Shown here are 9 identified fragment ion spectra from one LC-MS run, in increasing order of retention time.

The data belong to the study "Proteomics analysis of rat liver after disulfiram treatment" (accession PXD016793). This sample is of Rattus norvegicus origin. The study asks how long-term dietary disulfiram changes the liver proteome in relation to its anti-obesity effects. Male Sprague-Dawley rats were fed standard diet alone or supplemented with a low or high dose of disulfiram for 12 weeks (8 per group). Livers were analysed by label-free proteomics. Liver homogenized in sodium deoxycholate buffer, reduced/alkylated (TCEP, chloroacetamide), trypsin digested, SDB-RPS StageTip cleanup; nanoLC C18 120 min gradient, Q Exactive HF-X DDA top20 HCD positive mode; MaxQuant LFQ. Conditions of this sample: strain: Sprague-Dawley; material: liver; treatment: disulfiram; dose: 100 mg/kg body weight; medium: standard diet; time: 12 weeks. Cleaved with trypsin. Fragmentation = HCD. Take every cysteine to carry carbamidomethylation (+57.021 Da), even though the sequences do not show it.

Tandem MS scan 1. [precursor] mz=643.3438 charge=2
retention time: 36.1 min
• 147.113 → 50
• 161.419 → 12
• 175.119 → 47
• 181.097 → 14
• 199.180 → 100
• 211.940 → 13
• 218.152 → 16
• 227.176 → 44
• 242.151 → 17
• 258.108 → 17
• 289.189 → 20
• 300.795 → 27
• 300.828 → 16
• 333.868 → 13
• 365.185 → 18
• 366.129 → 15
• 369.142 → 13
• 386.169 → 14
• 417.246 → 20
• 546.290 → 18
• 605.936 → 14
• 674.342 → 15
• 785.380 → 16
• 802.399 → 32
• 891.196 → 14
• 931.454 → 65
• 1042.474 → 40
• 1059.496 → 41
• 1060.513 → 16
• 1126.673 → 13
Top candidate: LLQEQQEQAAK [0.99]
Annotated peaks: y1 147.113, a2 199.180, y2 218.152, b2 227.176, int LQ 242.151, int QE 258.108, y3 289.189, int QEQ 386.169, y4 417.246, y5 546.290, y6 674.342, y7-NH3 785.380, y7 802.399, y8 931.454, y9-NH3 1042.474, y9 1059.496

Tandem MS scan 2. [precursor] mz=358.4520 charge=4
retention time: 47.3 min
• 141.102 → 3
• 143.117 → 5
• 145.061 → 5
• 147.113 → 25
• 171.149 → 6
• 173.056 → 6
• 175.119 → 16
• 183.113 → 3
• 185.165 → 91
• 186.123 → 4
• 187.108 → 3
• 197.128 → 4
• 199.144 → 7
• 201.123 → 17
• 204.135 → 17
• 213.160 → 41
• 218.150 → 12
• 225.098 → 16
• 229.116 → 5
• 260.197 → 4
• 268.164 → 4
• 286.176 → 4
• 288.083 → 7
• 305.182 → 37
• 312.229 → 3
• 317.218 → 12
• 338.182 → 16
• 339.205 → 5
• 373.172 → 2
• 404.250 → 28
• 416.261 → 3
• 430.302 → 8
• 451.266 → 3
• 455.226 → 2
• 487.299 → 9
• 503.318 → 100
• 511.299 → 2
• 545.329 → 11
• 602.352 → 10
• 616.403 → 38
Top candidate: SHLLQLNNHQVK [0.90]
Annotated peaks: y1 147.113, b2 225.098, b3 338.182, b4 451.266, y4 511.299

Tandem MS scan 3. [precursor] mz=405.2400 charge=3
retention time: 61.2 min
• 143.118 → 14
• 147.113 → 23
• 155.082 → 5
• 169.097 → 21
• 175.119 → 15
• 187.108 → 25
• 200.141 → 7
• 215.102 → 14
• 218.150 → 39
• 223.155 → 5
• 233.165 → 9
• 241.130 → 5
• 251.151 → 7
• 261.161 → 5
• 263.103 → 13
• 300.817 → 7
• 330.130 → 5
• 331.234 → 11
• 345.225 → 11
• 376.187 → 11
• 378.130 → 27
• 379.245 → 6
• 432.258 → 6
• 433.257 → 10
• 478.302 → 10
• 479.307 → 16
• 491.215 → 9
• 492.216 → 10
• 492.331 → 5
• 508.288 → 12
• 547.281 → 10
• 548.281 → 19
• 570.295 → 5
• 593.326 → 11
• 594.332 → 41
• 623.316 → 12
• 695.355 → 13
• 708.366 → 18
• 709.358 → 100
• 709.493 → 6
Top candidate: KHILVDYGLR [0.90]
Annotated peaks: y1 175.119, y3 345.225, b3 379.245, b4 492.331, y4 508.288, y5 623.316
Likely also present: VDDFLAK (2+), giving y1 147.113, b2 215.102, y2 218.150, b3 330.130, y3 331.234, y4 478.302, y5 593.326

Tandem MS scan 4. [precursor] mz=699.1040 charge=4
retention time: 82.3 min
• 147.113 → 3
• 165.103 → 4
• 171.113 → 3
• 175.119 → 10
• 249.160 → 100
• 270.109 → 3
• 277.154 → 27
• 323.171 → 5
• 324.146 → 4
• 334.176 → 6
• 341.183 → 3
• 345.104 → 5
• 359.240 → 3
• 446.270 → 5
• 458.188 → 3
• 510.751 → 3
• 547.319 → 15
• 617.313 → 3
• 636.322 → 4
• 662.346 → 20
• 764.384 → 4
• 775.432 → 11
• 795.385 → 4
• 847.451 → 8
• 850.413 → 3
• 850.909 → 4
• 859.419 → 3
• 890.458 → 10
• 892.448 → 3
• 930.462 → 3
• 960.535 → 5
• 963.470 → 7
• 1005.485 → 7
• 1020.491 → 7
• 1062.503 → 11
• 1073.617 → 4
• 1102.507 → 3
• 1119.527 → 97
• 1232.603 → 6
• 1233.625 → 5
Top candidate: WHLAQQQAIQTTEAEKQELEQQR [0.90]
Annotated peaks: y1 175.119, b2 324.146, b5 636.322, b6 764.384, y13 2+ 795.385, y14-H2O 2+ 850.413, y14-NH3 2+ 850.909, y14 2+ 859.419, b7 892.448, y7 930.462, b8 963.470
Likely also present: YLGGDDLDTSAIR (2+), giving b2 277.154, b3 334.176, y3 359.240, y4 446.270, y5 547.319, y6 662.346, y7 775.432, y8 890.458, y9 1005.485, y10 1062.503, y11 1119.527, y12 1232.603

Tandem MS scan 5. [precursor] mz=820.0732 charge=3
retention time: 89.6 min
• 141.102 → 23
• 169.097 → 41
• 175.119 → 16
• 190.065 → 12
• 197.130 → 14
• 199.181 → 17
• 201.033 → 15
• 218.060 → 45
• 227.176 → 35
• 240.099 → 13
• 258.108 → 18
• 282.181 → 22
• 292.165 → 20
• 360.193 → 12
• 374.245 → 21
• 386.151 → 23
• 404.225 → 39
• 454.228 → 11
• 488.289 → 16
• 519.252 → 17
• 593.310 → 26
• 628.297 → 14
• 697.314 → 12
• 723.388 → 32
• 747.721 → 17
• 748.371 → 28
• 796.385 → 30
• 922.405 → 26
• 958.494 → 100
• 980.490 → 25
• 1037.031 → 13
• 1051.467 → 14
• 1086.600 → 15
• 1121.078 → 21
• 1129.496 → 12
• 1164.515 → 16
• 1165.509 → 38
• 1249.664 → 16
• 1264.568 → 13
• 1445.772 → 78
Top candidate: GCPALGDENVPVYKPQTLDTQR [0.90]
Annotated peaks: int PA-CO 141.102, int PA 169.097, y1 175.119, a2 190.065, int VP 197.130, b2 218.060, int PAL 282.181, int YK 292.165, int PVY 360.193, b4 386.151, y3 404.225, int PALGD 454.228, int PVYK 488.289, y4 519.252, y12 2+ 723.388, y20 3+ 747.721, y8 958.494, y17 2+ 980.490, y18 2+ 1037.031, y9 1086.600, y20 2+ 1121.078, y10 1249.664, y12 1445.772

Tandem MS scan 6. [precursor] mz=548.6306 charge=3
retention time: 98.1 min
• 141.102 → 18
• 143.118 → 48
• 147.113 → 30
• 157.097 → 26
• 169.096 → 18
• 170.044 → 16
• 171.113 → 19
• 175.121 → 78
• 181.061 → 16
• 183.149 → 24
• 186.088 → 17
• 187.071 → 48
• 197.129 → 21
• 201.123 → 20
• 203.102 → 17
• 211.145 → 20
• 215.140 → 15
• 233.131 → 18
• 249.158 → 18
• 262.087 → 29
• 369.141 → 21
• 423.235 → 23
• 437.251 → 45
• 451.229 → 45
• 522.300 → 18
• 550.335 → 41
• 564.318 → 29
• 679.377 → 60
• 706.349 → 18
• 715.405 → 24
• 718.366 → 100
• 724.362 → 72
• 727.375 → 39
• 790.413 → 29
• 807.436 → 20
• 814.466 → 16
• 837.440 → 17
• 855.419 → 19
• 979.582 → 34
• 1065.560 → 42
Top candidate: ATIHVSDIQELYVR [0.99]
Annotated peaks: y1 175.121, b4 423.235, y3 437.251, b5 522.300, y4 550.335, y5 679.377, b7-H2O 706.349, b7 724.362, y6-NH3 790.413, y6 807.436, b8 837.440

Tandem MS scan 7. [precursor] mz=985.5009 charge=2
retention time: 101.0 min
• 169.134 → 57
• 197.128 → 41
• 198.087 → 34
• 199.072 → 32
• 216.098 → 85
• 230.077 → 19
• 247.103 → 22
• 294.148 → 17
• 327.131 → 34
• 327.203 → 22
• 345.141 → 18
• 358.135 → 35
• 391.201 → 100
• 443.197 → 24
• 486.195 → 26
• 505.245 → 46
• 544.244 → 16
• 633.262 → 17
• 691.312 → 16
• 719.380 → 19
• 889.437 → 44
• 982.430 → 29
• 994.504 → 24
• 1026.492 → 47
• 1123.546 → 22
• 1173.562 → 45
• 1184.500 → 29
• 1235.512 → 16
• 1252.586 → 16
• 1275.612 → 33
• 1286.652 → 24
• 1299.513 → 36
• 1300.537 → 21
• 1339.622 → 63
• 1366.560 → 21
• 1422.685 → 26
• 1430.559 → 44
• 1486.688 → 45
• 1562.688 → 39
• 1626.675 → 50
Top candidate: LVDENLLFHGEASEQLR [0.90]
Annotated peaks: y9-NH3 2+ 505.245, y8 889.437, y9 1026.492, y10 1173.562, y11 1286.652
Likely also present: DGGQQFSEEFQTLNPM[Oxidation]K (2+), giving b3 230.077, y2 294.148, b4 358.135, y3 391.201, b5 486.195, b6 633.262, y6 719.380, y8 994.504, y9 1123.546, y10 1252.586, y11 1339.622, y12 1486.688

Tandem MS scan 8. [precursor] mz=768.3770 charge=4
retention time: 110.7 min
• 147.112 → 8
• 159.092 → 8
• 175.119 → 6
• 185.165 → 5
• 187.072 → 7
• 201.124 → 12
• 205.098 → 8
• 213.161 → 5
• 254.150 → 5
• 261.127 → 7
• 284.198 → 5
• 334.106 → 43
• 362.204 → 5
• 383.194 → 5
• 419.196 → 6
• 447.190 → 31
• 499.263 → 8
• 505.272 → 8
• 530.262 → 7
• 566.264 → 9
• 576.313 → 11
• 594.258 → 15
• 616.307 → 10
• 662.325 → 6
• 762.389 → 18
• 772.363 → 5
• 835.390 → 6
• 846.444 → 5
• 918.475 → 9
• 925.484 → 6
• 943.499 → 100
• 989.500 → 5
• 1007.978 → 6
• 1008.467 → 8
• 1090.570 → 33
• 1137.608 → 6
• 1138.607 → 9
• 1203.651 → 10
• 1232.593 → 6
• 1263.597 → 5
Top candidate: VTAVETQHGSIQTPCVVNCAGVWASSVGR [0.90]
Annotated peaks: immonium W 159.092, y1 175.119, b2 201.124, b3-H2O 254.150, y5 505.272, y11-H2O 2+ 566.264, y6 576.313, y7 762.389, y9 918.475, y10 989.500, y12 1263.597
Likely also present: DAM[Oxidation]LFPSFIHSQK (2+), giving y1 147.112, b2 187.072, b3 334.106, y3 362.204, b4 447.190, y4 499.263, b5 594.258, y7 846.444, y8 943.499, y9 1090.570, y10 1203.651

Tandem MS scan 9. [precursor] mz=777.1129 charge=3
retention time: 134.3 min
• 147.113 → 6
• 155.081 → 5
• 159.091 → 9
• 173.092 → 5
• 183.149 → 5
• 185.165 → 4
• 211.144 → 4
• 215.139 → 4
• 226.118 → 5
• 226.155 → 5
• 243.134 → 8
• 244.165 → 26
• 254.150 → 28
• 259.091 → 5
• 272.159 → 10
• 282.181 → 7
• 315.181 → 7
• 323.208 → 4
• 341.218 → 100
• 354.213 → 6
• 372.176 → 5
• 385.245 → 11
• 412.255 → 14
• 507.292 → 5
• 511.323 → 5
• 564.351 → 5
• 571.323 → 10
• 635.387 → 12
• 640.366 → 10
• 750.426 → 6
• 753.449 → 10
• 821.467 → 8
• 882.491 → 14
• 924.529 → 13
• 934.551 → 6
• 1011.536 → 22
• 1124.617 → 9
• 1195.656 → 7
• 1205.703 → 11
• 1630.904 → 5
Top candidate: ATVLWKPGAPLAIEEIEVAPPK [0.99]
Annotated peaks: y1 147.113, b2-H2O 155.081, immonium W 159.091, b2 173.092, int PL-CO 183.149, int PL 211.144, int IE-CO 215.139, int PGA 226.118, y2-H2O 226.155, int IE 243.134, y2 244.165, b3-H2O 254.150, int EE 259.091, b3 272.159, int APL 282.181, int WK 315.181, y3-H2O 323.208, y3 341.218, int KPGA 354.213, int IEE 372.176, b4 385.245, y4 412.255, int PGAPLA 507.292, y5 511.323, b5 571.323, y6 640.366, y7 753.449, y8 882.491, b9 924.529, y9 1011.536, y10 1124.617, y11 1195.656, b12 1205.703, y16 1630.904